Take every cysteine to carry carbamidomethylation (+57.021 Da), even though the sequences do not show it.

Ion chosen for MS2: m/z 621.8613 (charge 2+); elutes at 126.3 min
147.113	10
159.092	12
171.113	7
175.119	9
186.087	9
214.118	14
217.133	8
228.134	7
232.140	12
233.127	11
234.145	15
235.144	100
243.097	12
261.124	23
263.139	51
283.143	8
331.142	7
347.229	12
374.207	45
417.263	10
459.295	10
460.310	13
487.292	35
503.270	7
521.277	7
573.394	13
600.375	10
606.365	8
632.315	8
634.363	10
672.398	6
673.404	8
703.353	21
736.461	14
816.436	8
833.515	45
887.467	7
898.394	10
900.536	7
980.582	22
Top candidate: VYFPYLLISK (99%)
Share of listed intensity explained: 67%
Bond coverage: 8 of 9
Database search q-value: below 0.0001
Observed mass: 1241.708 Da
Stretches of unproven order: V1-Y2
Matched peaks:
y1: 147.113
y2: 234.145
y3: 347.229
y4: 460.310
y5: 573.394
y6: 736.461
y7: 833.515
y7++: 417.263
y8: 980.582
b2: 263.139
a2: 235.144
int PY-CO: 233.127
int PY: 261.124
int PYL: 374.207
int PYLL: 487.292
int FPYL: 521.277
int PYLLI: 600.375

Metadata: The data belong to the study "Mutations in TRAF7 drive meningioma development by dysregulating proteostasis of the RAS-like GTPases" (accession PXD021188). The sample was prepared from Homo sapiens. The sample: material: primary meningeal cells; extract: tryptic digest, total proteome. Proteolytic enzyme: trypsin. MS instrument: Q Exactive HF.